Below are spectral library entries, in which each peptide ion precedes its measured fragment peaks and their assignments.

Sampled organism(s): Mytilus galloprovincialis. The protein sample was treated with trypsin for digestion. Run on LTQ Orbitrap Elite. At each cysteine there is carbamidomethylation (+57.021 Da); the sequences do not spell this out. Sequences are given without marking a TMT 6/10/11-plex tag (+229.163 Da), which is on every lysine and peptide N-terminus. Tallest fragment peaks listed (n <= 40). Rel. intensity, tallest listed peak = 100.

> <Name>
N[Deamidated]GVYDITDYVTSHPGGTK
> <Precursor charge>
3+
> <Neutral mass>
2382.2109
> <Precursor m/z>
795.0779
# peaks
110.0712 | 46 = imm H
136.0755 | 42 = imm Y
175.1188 | 5
184.1082 | 6
197.1026 | 5
212.1030 | 8 = int(PGG)
217.0821 | 5 = int(TD)
230.1699 | 44 = intact tag
248.1804 | 9
251.1033 | 6 = int(YD-CO)
251.2476 | 36
253.2417 | 34
253.2538 | 36
255.2483 | 40
255.2608 | 34
257.2673 | 38
259.2615 | 41
259.2742 | 41
261.1242 | 5
273.2126 | 8
279.0976 | 9 = int(YD)
345.1968 | 29 = b1
376.2757 | 15 = y1
501.2871 | 14 = b3
534.3442 | 9 = y3
564.3551 | 10
591.3646 | 21 = y4
657.3756 | 5
664.3489 | 13 = b4
687.4164 | 7
688.4187 | 100 = y5
779.3769 | 81 = b5
840.5042 | 5
892.4572 | 17 = b6
1108.5321 | 57 = b8
1271.5934 | 11 = b9
1370.6716 | 5 = b10
1436.7524 | 6
1525.4414 | 5
1907.5055 | 6
$$$$
Probability correct: 99%

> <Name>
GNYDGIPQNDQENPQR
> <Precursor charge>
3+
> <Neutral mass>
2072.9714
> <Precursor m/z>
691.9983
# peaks
115.0866 | 11
136.0757 | 9 = imm Y
175.1192 | 12 = y1
198.1239 | 10
226.1191 | 19
230.1702 | 68 = intact tag
251.2476 | 39
253.2545 | 100
255.2486 | 39
255.2608 | 66
257.2552 | 39
259.2616 | 61
259.2744 | 31
261.2687 | 54
358.2280 | 9
376.2753 | 17
383.2033 | 14 = y3-NH3
400.2301 | 22 = y3
487.2722 | 14
490.3187 | 13
514.2744 | 11 = y4
536.3035 | 7 = a3
564.2983 | 10 = b3
619.3638 | 11
643.3145 | 7 = y5
679.3257 | 58 = b4
736.3469 | 100 = b5
754.3472 | 7 = y6-NH3
771.3749 | 18 = y6
821.4355 | 35 = a6
849.4321 | 19 = b6
886.4000 | 8 = y7
895.4695 | 7
1000.4457 | 20 = y8
1024.4974 | 6
1111.4780 | 14 = y9-NH3
1128.4939 | 11 = y9
1224.6190 | 11
1225.5415 | 31
1227.6233 | 21
$$$$
Probability correct: 99%